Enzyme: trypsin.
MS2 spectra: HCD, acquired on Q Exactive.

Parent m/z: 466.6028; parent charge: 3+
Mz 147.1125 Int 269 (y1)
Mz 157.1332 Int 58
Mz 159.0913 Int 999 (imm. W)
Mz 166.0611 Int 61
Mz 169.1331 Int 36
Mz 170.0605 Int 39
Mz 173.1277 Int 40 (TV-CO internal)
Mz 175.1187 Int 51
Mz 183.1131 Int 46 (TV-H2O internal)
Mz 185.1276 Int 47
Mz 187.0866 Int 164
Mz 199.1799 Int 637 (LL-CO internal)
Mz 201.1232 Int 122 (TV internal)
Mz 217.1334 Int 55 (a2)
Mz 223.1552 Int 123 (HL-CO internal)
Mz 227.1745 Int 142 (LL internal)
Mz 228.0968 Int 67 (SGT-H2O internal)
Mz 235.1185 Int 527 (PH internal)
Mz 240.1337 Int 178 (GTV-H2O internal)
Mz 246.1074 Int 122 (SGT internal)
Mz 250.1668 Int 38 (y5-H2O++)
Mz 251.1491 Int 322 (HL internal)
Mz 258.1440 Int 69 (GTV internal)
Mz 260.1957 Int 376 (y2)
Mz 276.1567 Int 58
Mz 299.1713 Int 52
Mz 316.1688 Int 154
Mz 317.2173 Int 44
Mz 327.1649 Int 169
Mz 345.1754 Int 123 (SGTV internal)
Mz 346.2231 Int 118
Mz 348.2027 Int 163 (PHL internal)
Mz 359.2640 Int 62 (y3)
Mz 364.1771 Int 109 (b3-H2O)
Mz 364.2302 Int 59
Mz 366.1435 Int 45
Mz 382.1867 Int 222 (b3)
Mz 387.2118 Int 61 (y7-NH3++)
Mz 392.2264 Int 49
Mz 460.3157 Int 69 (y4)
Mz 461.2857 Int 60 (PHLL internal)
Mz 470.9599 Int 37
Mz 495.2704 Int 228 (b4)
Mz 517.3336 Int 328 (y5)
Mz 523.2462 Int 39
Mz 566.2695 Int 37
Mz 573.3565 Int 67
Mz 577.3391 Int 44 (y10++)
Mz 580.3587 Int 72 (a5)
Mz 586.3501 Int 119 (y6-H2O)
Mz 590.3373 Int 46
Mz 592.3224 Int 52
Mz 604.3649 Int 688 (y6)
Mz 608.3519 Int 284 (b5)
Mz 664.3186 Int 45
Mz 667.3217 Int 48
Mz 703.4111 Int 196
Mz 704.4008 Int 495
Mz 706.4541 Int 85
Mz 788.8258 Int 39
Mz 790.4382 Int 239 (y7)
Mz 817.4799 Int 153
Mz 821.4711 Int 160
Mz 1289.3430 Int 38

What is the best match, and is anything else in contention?
FPHLLWSGTVLK, 0.99

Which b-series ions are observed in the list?
b3, b4 and b5.

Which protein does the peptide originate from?
Phosphatidylinositol 4-kinase alpha (Pi4ka, O08662), residues 991 to 1002; the same sequence is also encoded elsewhere (other genes: 1).